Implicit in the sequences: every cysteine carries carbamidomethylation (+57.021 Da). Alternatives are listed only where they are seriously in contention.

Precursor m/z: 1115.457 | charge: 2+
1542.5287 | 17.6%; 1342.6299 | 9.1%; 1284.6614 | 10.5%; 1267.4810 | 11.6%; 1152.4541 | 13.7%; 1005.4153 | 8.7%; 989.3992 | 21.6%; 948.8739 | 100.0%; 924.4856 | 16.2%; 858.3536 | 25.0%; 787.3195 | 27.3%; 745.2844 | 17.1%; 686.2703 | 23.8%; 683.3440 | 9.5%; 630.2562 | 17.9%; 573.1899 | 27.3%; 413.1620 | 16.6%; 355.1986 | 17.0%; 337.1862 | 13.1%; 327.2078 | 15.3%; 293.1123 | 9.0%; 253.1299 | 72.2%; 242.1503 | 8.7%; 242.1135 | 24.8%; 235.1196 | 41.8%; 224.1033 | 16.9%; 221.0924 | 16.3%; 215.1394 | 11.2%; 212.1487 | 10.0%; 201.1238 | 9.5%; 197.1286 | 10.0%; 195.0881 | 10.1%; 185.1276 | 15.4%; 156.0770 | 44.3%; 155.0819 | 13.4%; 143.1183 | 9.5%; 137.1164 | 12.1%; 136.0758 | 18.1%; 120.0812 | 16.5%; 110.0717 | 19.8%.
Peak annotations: 948.8739 y16++ | 253.1299 y2+ | 156.0770 y1+ | 235.1196 y2-H2O+ | 573.1899 y4+ | 787.3195 y6+ | 858.3536 y7+ | 242.1135 internal-PGS | 686.2703 y5+ | 989.3992 y8+ | 110.0717 imm. H | 136.0758 imm. Y | 630.2562 internal-PGSICD | 1542.5287 y12+ | 355.1986 internal-IPGS | 224.1033 internal-PGS-H2O | 413.1620 y3+ | 221.0924 b2+ | 1152.4541 y9+ | 155.0819 internal-PG | 1267.4810 y10+ | 215.1394 internal-TL | 197.1286 internal-TL-H2O | 201.1238 internal-SI | 1005.4153 y17++
ID: YGIPGSICDDYMATLCCPH
Assignment confidence: confident
PTMs: only the fixed ones
Monoisotopic mass: 2228.8999 Da
Intensity explained: 77%
Cleavages seen: 13 of 18

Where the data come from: The sample was obtained from Homo sapiens. Conditions of this sample: material: formalin-fixed paraffin-embedded tumor tissue; clinical group: diffuse large B-cell lymphoma; mixed: patient tumor and super-SILAC cell line standard; extract: tryptic peptides, strong anion exchange fractionation. Fragmented using HCD.